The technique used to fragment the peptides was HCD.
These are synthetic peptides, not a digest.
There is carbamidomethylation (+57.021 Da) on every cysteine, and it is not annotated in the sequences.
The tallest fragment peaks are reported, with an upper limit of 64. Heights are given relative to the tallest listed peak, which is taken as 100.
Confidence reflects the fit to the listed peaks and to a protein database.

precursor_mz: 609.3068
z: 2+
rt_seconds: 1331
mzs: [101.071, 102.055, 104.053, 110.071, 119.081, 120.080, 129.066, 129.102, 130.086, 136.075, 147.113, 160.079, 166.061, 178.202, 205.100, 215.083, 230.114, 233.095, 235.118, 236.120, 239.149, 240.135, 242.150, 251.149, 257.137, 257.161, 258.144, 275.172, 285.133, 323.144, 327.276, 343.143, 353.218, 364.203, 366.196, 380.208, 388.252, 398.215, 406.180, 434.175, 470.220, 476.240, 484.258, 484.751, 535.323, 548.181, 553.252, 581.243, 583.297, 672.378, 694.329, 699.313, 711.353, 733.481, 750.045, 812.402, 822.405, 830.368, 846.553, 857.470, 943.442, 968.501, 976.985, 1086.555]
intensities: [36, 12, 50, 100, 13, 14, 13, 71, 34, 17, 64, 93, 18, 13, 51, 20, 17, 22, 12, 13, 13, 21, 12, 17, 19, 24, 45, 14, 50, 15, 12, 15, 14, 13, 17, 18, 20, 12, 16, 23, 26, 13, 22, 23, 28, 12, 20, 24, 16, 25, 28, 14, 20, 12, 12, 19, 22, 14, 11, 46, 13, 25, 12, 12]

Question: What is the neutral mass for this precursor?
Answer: (m/z − 1.00728) × 2 = 1216.599 Da.

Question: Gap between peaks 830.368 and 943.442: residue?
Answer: The interval measures 113.074 and matches leucine or isoleucine (L/I), residue mass 113.084.

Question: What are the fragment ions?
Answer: y1 +K at 147.113, y2 +Q at 275.172, y3 +L at 388.252, y4 +F at 535.323, y5 +H at 672.378, y7 +GQ at 857.470, y9 +TQ at 1086.555, b2 +MT at 233.095, b7 at 830.368, b8 +L at 943.442, y1-H2O at 129.102, y1-NH3 at 130.086, y2-H2O at 257.161, y2-NH3 at 258.144, y8-NH3 at 968.501, y8-NH3²⁺ at 484.751, b2-H2O at 215.083, b3-H2O at 343.143, a2 at 205.100, int TQ at 230.114, int LQ at 242.150, int HF at 285.133, int GQH at 323.144, int HFL at 398.215, immonium Q at 101.071, immonium M at 104.053, immonium H at 110.071, immonium F at 120.080

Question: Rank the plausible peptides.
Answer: MTQGQHFLQK (0.99)

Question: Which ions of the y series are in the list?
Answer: y1, y2, y3, y4, y5, y7 and y9.

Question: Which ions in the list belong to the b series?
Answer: b2, b7 and b8.

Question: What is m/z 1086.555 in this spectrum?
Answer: The ion observed at m/z 1086.555 is y9. It represents the last 9 residues (TQGQHFLQK), charge 1+.

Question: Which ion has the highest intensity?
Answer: The peak at m/z 110.071 comes from immonium H, that is, the immonium ion of histidine.